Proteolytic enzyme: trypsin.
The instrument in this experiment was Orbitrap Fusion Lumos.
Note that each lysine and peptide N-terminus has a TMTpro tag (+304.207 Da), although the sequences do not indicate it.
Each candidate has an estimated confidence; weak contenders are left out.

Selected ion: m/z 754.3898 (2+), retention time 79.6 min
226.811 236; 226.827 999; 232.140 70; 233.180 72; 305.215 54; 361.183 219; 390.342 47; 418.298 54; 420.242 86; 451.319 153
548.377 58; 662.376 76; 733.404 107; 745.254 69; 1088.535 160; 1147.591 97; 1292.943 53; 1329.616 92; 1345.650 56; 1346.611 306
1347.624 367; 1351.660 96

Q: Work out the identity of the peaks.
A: 232.140 is y2 +GR | 361.183 is y3 +E | 1088.535 is y9 | 420.242 is b1 +D | 733.404 is b4 +IEA | 1147.591 is b7 +WLD | 305.215 is cleaved tag

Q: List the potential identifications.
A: {"DIEAWLDEGR": "near certain, 99%"}

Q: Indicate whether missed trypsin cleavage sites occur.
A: No.

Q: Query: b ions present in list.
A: b1, b4 and b7.

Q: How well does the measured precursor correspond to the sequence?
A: The error is +0.8 ppm relative to the theoretical m/z of 754.3892.

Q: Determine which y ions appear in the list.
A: y2, y3 and y9.